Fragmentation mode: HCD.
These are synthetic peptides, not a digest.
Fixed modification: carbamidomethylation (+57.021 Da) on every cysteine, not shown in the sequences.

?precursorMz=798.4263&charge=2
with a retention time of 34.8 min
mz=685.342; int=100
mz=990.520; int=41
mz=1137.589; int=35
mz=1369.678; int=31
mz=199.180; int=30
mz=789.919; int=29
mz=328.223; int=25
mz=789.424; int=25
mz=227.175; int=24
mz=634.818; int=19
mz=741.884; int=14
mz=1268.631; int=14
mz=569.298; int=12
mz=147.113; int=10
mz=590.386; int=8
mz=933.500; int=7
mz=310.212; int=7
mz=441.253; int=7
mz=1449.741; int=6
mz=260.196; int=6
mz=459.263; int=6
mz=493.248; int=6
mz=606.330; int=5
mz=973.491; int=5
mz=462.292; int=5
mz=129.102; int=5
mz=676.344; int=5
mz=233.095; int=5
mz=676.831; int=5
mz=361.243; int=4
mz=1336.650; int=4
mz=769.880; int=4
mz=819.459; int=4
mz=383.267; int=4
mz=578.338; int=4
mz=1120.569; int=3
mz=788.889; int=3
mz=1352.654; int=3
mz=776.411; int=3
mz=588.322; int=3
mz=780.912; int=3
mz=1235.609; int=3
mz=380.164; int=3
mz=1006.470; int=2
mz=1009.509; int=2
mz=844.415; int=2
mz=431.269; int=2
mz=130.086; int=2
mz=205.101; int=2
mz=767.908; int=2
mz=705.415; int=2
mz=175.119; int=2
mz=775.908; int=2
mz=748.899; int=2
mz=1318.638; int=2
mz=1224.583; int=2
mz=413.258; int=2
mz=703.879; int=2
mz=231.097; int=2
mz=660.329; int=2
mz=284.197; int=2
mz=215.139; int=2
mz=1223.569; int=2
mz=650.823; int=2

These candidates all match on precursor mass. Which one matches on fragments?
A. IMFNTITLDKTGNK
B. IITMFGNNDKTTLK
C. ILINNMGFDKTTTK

Chosen: B (IITMFGNNDKTTLK). Counting the matched b and y ions gives 3 for A, 24 for B and 6 for C.

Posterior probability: 99%
What each peak is: 147.11 is y1; 260.20 is y2; 361.24 is y3; 462.29 is y4; 590.39 is y5; 705.42 is y6; 819.46 is y7; 933.50 is y8; 990.52 is y9; 1137.59 is y10; 569.30 is y10(2+); 1268.63 is y11; 634.82 is y11(2+); 1369.68 is y12; 685.34 is y12(2+); 741.88 is y13(2+); 227.18 is b2; 328.22 is b3; 459.26 is b4; 606.33 is b5; 1006.47 is b9; 1235.61 is b11; 1336.65 is b12; 1449.74 is b13; 129.10 is y1-H2O; 130.09 is y1-NH3; 973.49 is y9-NH3; 1120.57 is y10-NH3; 1352.65 is y12-NH3; 676.83 is y12-NH3(2+); 310.21 is b3-H2O; 441.25 is b4-H2O; 588.32 is b5-H2O; 1318.64 is b12-H2O; 199.18 is a2; 431.27 is a4; 578.34 is a5; 789.42 is precursor-H2O(2+); 789.92 is precursor-NH3(2+); 205.10 is int TM-CO; 215.14 is int IT; 233.10 is int TM; 380.16 is int TMF; 493.25 is int ITMF